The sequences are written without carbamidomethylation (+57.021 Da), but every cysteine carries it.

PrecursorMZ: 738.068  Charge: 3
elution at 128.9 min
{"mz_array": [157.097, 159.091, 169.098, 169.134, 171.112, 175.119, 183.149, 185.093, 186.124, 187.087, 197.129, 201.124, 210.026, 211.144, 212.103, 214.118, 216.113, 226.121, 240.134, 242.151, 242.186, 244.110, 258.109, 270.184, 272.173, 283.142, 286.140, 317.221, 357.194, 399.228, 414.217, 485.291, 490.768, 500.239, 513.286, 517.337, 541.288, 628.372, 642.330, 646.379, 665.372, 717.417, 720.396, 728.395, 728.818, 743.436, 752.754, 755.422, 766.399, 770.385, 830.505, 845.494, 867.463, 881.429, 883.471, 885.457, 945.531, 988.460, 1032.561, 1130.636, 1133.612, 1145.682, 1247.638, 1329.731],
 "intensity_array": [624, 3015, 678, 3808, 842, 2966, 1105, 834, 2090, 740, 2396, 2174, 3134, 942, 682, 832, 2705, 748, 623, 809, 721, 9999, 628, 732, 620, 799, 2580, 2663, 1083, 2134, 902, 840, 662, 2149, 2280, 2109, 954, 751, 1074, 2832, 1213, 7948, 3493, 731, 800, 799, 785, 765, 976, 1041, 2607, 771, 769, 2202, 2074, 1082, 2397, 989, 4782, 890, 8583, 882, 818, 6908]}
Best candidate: GWLGVEIQPVTSDIAESLGLK, 99%
Modifications: none | Theoretical neutral mass: 2211.1787 Da | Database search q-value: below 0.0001
Annotated peaks: internal GV (157.10); immonium W (159.09); internal PV-CO (169.13); internal LG (171.11); internal PV (197.13); internal VT (201.12); a_2 (216.11); internal QP (226.12); internal IQ (242.15); y_2-H2O (242.19); b_2 (244.11); internal LGV (270.18); internal GVE (286.14); y_3 (317.22); b_3 (357.19); internal LGVE (399.23); b_4 (414.22); a_5 (485.29); internal PVTSD (500.24); b_5 (513.29); y_5 (517.34); y_6-H2O (628.37); b_6 (642.33); y_6 (646.38); y_13^2 (665.37); y_7 (717.42); y_14-H2O^2 (720.40); y_8 (830.51); b_8 (883.47); y_9 (945.53); y_10 (1032.56); y_11 (1133.61); y_13 (1329.73)

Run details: Proteolysis was carried out with trypsin. The peptides were measured on Q Exactive.